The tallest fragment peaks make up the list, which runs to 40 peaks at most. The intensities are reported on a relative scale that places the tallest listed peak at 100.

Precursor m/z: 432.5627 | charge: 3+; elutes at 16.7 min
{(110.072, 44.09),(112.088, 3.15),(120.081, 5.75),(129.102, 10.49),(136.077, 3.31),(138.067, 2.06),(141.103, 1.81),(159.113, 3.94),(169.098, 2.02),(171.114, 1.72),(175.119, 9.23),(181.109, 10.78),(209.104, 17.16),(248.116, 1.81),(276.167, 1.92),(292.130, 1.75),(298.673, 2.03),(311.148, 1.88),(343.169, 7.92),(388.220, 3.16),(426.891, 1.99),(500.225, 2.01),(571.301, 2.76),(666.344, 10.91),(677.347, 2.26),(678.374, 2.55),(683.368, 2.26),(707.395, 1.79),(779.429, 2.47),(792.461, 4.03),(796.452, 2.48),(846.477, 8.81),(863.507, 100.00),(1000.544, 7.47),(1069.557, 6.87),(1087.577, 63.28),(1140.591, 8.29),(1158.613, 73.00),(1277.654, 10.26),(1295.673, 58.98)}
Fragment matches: y1 +R at 175.119, y2 +T at 276.167, y6 at 683.368, y7 +I at 796.452, y9 +GF at 1000.544, y10 +S at 1087.577, y11 +A at 1158.613, b2 +HA at 209.104, b5 +SGF at 500.225, y6-NH3 at 666.344, y7-NH3 at 779.429, y10-H2O at 1069.557, y11-NH3^2 at 571.301, a2 at 181.109, prec-NH3^3 at 426.891, prec at 1295.673, internal IG at 171.114, internal SGF at 292.130, immonium H at 110.072, immonium R-NH3 at 112.088, immonium F at 120.081
Possible peptides:
1) HASGFIGGHRTR	0.99
Modifications: none; Calculated monoisotopic mass: 1294.6643 Da; Bond coverage: 7 of 11; Protein match: MYG1 exonuclease (MYG1, Q9HB07); Residues the ladder does not order: G4-F5, G7-R10

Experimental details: Material from Homo sapiens was analysed. Digestion enzyme: none used. The instrument used was orbitrap.